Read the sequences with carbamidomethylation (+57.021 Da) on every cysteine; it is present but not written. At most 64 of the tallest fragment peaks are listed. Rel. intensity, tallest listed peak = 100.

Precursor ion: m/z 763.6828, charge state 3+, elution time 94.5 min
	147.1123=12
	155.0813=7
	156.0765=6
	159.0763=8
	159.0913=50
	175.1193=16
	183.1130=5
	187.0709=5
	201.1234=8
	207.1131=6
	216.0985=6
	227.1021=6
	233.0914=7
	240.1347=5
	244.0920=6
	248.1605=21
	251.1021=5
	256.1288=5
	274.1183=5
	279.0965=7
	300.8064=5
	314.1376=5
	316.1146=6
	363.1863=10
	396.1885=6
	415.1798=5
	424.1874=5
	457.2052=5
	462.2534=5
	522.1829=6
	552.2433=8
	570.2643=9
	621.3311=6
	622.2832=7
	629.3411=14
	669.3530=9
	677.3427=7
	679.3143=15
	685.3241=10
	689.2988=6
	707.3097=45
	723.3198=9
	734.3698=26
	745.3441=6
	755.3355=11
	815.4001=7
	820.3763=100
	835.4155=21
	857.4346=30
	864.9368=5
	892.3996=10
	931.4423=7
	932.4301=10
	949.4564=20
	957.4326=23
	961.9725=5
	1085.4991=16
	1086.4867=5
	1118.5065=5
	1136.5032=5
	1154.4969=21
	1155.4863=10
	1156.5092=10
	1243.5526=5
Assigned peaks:
y1: 147.1123
int. TG: 159.0763
W immonium: 159.0913
int. NT: 216.0985
int. NE: 244.0920
y2: 248.1605
a2: 251.1021
b2: 279.0965
y3: 363.1863
y4: 462.2534
b4: 522.1829
y6: 677.3427
y7: 734.3698
b6-18: 745.3441
y13-17^2+: 755.3355
y14^2+: 820.3763
y8: 835.4155
b7: 892.3996
y9-18: 931.4423
y9-17: 932.4301
y9: 949.4564
y10-17: 1118.5065
b9-18: 1136.5032
b9: 1154.4969
Candidate: YDNEKIEFDWNTGTNVDTK
Confidence: very strong
Theoretical neutral mass: 2288.0233 Da
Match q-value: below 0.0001
Protein: Apolipoprotein B-100 (Apob, Q7TMA5)
Residues: 1157-1175
Organism: Rattus norvegicus
Order not shown by the fragments: Y1-D2, N3-E4, I6-E7, F8-D9, T14-N15

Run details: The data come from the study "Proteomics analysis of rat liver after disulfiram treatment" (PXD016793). The sample was taken from Rattus norvegicus. The study asks how long-term dietary disulfiram changes the liver proteome in relation to its anti-obesity effects. Male Sprague-Dawley rats were fed standard diet alone or supplemented with a low or high dose of disulfiram for 12 weeks (8 per group). Livers were analysed by label-free proteomics. The sample: strain: Sprague-Dawley; material: liver; treatment: disulfiram; dose: 100 mg/kg body weight; medium: standard diet; time: 12 weeks. Enzyme: trypsin. Peptides were fragmented with HCD and the spectra were recorded on Q Exactive.